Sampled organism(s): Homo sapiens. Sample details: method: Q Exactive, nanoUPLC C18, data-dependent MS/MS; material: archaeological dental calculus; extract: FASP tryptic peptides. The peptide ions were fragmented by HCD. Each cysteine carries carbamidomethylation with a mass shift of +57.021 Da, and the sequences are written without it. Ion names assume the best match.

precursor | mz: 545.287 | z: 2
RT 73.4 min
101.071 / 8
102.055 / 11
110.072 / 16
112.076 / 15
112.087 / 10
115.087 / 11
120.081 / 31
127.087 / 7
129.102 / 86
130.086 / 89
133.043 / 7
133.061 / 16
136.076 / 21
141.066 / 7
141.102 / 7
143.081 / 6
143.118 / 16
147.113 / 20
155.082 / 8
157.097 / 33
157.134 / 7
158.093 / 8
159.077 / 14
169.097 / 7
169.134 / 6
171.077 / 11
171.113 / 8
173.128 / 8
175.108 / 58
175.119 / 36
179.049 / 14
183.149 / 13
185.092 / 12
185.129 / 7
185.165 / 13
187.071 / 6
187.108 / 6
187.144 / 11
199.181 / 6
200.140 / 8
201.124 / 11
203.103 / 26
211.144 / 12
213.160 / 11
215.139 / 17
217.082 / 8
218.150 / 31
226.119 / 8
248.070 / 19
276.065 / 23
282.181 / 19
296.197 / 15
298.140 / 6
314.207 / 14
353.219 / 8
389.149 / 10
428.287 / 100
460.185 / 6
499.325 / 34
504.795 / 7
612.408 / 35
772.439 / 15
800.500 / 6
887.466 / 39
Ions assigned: 129.102 y1-18, 130.086 y1-17, 133.043 imm C(cam), 141.102 int(AP-28), 147.113 y1, 157.134 int(LA-28), 169.097 int(AP), 175.108 a2, 183.149 int(PL-28), 185.092 b2-18, 185.129 int(LA), 200.140 y2-18, 201.124 y2-17, 203.103 b2, 211.144 int(PL), 217.082 int(TN(+0.98)), 218.150 y2, 248.070 int(N(+0.98)C-28), 276.065 int(N(+0.98)C), 282.181 int(LAP), 314.207 y3-17, 353.219 int(APLA), 389.149 int(N(+0.98)CL), 428.287 y4, 460.185 int(N(+0.98)CLA), 499.325 y5, 612.408 y6, 772.439 y7, 887.466 y8
Likeliest peptide: TTN(+0.98)CLAPLAK
Conf.: secure, 99%
Other possibilities: none
Mods: deamidation on N3 | Elemental formula: C46H80N12O16S | Bonds covered: 7 of 9 | Observed mass: 1088.559 Da